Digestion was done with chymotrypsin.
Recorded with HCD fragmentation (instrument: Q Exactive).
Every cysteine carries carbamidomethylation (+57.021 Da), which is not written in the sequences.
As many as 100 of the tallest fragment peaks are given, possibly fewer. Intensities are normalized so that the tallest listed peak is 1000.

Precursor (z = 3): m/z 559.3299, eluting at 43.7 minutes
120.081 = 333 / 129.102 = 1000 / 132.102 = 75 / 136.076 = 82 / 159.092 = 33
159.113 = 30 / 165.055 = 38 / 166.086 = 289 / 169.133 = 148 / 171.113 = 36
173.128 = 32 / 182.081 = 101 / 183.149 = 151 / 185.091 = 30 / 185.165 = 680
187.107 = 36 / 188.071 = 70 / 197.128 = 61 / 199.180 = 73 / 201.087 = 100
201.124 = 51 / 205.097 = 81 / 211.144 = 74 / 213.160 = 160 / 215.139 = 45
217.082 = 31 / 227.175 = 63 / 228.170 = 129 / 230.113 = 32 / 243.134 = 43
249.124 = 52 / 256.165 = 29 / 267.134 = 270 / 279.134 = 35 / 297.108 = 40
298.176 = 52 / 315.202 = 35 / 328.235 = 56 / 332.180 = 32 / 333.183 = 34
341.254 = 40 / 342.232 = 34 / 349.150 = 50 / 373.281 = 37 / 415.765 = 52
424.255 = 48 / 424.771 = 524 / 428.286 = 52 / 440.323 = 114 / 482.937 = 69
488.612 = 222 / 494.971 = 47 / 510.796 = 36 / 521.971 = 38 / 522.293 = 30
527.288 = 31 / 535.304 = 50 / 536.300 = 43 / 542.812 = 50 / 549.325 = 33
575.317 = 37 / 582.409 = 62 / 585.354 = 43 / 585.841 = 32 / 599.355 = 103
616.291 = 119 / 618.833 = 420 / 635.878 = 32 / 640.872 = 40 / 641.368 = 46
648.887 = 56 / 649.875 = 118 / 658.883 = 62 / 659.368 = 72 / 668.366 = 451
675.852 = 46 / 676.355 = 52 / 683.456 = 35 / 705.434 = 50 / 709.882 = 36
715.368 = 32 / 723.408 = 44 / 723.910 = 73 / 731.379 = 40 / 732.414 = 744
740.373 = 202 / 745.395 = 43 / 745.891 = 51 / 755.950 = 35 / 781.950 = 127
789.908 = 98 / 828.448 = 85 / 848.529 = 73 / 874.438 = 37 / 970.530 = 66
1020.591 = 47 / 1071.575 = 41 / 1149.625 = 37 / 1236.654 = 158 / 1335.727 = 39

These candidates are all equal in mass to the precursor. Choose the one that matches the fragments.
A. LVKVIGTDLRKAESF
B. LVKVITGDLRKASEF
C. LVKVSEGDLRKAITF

Chosen: C (LVKVSEGDLRKAITF). The number of matched b and y ions is 11 for A, 11 for B and 21 for C.

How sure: 99%
Fragment assignments:
120.081	F immonium
159.113	VS-CO internal
166.086	y1
185.165	a2
187.107	VS internal
197.128	IT-H2O internal
213.160	b2
215.139	IT internal
217.082	SE internal
228.170	VK internal
249.124	y2-H2O
267.134	y2
315.202	KVS internal
341.254	b3
415.765	y7-H2O(2+)
424.771	y7(2+)
440.323	b4
488.612	y13(3+)
510.796	y9(2+)
575.317	y10(2+)
618.833	y11(2+)
648.887	b12(2+)
659.368	y12-H2O(2+)
668.366	y12(2+)
705.434	b13(2+)
723.408	y13-H2O(2+)
723.910	y13-H2O(2+) 13C
732.414	y13(2+)
755.950	b14(2+)
781.950	y14(2+)
828.448	b8
848.529	y7
1020.591	y9
1149.625	y10
1236.654	y11
1335.727	y12